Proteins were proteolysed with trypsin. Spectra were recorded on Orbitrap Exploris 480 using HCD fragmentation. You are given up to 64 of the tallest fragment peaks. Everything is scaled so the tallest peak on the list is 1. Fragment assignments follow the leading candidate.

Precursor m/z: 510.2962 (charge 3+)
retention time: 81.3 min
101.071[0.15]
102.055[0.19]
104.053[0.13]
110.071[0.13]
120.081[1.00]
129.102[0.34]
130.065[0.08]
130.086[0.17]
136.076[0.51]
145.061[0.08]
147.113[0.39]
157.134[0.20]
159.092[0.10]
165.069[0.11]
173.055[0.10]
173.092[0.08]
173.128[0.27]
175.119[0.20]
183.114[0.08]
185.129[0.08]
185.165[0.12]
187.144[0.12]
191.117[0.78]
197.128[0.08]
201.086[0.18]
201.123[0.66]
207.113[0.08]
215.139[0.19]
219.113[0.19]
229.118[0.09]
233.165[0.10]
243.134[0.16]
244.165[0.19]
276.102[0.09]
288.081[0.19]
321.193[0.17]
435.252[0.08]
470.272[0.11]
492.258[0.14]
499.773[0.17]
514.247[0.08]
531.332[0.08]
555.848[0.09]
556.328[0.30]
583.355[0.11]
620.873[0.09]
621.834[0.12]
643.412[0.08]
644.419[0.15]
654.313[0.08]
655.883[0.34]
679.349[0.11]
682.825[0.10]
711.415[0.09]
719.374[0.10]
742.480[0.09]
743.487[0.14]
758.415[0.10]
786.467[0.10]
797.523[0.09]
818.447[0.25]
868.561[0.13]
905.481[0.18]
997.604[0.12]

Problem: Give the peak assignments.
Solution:
147.113,y(1) +K
173.128,y(3)++ +VV
797.523,y(7)
868.561,y(8) +A
997.604,y(9) +E
555.848,y(10)++ +I
655.883,y(12)++ +AE
219.113,b(2) +AF
129.102,y(1)-H2O
130.086,y(1)-NH3
191.117,a(2)
102.055,Imm-E
120.081,Imm-F

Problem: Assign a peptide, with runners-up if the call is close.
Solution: AFAEIEALKPNVVK
Match probability: 0.99